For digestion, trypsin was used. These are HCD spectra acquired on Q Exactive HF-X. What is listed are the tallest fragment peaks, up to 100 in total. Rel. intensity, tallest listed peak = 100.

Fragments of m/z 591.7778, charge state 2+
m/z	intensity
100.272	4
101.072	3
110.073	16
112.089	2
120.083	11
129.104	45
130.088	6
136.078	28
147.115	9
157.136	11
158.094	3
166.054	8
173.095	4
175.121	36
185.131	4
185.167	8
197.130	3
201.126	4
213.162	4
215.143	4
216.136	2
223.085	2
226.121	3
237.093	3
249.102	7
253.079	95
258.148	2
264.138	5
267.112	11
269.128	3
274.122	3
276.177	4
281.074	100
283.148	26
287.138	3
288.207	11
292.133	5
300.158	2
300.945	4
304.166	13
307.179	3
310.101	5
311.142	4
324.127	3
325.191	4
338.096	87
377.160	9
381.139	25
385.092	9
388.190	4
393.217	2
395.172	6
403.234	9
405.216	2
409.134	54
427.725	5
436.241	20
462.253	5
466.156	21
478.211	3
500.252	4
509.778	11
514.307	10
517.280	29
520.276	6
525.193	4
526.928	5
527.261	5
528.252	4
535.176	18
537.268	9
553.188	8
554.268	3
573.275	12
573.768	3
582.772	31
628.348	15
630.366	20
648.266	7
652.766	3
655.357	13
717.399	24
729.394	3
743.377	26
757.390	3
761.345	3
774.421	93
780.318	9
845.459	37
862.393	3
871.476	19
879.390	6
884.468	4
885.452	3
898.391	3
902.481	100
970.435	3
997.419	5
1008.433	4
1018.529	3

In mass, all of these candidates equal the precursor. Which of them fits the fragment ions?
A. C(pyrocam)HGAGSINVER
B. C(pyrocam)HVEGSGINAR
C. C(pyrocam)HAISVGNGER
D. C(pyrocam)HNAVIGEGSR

Choose A, C(pyrocam)HGAGSINVER. Count the b and y ions that match: 18 for A, 5 for B, 7 for C and 7 for D.

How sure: highly likely
Peak labels: 175.12 = y1, 304.17 = y2, 403.23 = y3, 517.28 = y4, 630.37 = y5, 717.40 = y6, 774.42 = y7, 845.46 = y8, 902.48 = y9, 520.28 = y10^2+, 281.07 = b2, 338.10 = b3, 409.13 = b4, 466.16 = b5, 553.19 = b6, 780.32 = b8, 879.39 = b9, 1008.43 = b10, 158.09 = y1-NH3, 287.14 = y2-NH3, 500.25 = y4-NH3, 757.39 = y7-NH3, 884.47 = y9-H2O, 885.45 = y9-NH3, 535.18 = b6-H2O, 648.27 = b7-H2O, 253.08 = a2, 310.10 = a3, 381.14 = a4, 525.19 = a6, 582.77 = precursor-H2O^2+, 201.13 = int(SI), 258.15 = int(GSI), 110.07 = imm H, 112.09 = imm R-NH3